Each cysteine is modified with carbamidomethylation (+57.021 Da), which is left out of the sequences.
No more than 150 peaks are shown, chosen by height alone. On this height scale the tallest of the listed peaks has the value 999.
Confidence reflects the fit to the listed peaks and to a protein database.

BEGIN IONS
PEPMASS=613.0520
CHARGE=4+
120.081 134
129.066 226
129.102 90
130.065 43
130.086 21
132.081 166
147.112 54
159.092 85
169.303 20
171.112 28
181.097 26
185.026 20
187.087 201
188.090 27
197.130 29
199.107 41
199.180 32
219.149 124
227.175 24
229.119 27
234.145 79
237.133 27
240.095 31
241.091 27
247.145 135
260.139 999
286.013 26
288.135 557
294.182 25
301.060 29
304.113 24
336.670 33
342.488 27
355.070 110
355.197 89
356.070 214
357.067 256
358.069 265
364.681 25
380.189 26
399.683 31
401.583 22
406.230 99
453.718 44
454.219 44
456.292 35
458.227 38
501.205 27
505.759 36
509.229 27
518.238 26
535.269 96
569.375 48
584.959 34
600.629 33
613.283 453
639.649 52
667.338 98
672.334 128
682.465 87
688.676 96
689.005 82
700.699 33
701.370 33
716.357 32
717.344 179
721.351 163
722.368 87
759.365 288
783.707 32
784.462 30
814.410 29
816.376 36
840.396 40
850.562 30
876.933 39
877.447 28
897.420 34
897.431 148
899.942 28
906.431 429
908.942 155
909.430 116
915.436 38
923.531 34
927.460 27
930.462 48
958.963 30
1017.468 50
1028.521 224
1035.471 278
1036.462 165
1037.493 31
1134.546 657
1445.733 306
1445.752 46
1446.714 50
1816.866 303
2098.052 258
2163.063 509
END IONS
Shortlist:
1. TWVFVHSM(ox)PTIVEFSHETASK, probability 99%
Formula: C112H165N27O33S
Calculated monoisotopic mass: 2448.1784 Da
Precursor mass error: +0.2 ppm
Explained intensity: 54%
Backbone bonds with an ion: 13 of 20
Protein match: Protein disulfide-isomerase (LOC113501048, A0A7E5WAY7)
Taxon: Trichoplusia ni
Observed mass: 2448.179 Da
Order taken from the database: T1-W2, V3-V5, S7-M8, P9-I11, T18-A19
Annotation: 120.081 is imm F | 129.102 is y1-H2O | 130.086 is y1-NH3 | 147.112 is y1 | 159.092 is imm W | 171.112 is int. PT-CO | 181.097 is int. PT-H2O | 199.107 is int. PT | 219.149 is int. VF-CO | 229.119 is int. VE | 234.145 is y2 | 237.133 is int. VH | 247.145 is int. VF | 260.139 is a2 | 288.135 is b2 | 336.670 is y6++ | 380.189 is y7++ | 406.230 is y4 | 453.718 is y8++ | 454.219 is y8++ M+1 | 509.229 is y9-H2O++ | 518.238 is y9++ | 535.269 is y5 | 672.334 is y6 | 721.351 is y19+++ | 759.365 is y7 | 840.396 is y15++ | 876.933 is y16-CH4SO++ | 899.942 is y16-H2O++ | 906.431 is y8 | 908.942 is y16++ | 1017.468 is y9-H2O | 1035.471 is y9 | 1134.546 is y10 | 1445.733 is y13 | 1816.866 is y16 | 2098.052 is y19-CH4SO

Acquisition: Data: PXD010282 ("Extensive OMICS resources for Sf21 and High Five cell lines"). Species listed for the study: Spodoptera frugiperda and Trichoplusia ni. Digestion of the proteins employed trypsin. Multiply charged fragments may be listed at their singly charged m/z, since the data were charge-deconvoluted.